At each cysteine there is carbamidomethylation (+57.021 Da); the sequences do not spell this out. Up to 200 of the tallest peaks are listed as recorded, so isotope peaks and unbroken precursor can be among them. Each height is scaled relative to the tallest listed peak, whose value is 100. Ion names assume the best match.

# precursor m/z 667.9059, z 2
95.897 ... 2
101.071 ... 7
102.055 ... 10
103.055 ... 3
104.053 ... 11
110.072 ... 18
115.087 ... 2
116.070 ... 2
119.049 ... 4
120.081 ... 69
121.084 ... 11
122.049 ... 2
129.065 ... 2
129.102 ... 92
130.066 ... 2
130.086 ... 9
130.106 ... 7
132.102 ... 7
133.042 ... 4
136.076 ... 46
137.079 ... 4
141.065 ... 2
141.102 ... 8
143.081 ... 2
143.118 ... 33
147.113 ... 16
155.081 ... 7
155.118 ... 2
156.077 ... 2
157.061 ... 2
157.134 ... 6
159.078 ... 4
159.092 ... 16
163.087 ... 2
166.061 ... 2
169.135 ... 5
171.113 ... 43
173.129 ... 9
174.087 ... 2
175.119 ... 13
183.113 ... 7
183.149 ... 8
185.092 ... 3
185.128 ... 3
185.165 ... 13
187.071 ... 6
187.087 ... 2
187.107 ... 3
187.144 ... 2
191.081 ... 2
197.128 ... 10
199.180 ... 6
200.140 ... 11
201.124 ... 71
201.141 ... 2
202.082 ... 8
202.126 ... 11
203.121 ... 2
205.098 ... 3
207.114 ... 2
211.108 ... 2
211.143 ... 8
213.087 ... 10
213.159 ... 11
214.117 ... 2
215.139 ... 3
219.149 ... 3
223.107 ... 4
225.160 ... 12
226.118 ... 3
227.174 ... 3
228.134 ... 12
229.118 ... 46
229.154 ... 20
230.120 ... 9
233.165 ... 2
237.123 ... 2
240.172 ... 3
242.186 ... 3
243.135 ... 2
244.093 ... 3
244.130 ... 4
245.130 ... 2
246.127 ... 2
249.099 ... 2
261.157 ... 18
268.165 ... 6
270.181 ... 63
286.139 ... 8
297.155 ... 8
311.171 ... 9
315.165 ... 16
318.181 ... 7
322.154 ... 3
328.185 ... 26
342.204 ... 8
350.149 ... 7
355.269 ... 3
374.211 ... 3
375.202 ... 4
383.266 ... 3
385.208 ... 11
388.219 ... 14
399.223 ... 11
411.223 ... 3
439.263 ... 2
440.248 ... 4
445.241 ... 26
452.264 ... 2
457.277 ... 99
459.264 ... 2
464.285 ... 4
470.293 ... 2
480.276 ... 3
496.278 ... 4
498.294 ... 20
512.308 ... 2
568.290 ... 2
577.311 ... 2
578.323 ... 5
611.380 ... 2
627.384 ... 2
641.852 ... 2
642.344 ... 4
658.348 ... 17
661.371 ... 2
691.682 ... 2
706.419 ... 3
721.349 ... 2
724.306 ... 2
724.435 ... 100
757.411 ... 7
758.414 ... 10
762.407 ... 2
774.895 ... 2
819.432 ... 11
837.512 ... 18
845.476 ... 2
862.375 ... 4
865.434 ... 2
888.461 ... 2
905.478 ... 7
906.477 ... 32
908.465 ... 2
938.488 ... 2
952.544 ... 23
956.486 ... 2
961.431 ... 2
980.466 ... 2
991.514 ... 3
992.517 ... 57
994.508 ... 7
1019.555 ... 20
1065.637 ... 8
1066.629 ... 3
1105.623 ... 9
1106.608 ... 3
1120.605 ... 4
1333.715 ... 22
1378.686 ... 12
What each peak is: 147.113 y1, 261.157 y2, 457.277 y4, 627.384 y6, 724.435 y7, 837.512 y8, 952.544 y9, 1065.637 y10, 171.113 b2, 270.181 b3, 383.266 b4, 498.294 b5, 611.380 b6, 129.102 y1-H2O, 130.086 y1-NH3, 244.130 y2-NH3, 440.248 y4-NH3, 480.276 b5-H2O, 143.118 a2, 242.186 a3, 355.269 a4, 268.165 int. IPG, 311.171 int. PVN, 328.185 int. VID, 342.204 int. IDI, 464.285 int. PGIPV, 130.106 y1-H2O isotope
Suggested sequence: GIVIDIPGIPVNK (confidence 99%)
Modifications: none
Chemical formula: C62H107N15O17
Share of listed intensity explained: 37%
Backbone bonds with an ion: 9 of 12
Neutral mass: 1333.797 Da

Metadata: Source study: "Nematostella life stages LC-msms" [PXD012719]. Sampled organism(s): Nematostella vectensis. The protein sample was treated with trypsin for digestion. Acquisition was done on Q Exactive. Where isotope peaks gave a fragment's charge, it was converted to its singly charged m/z.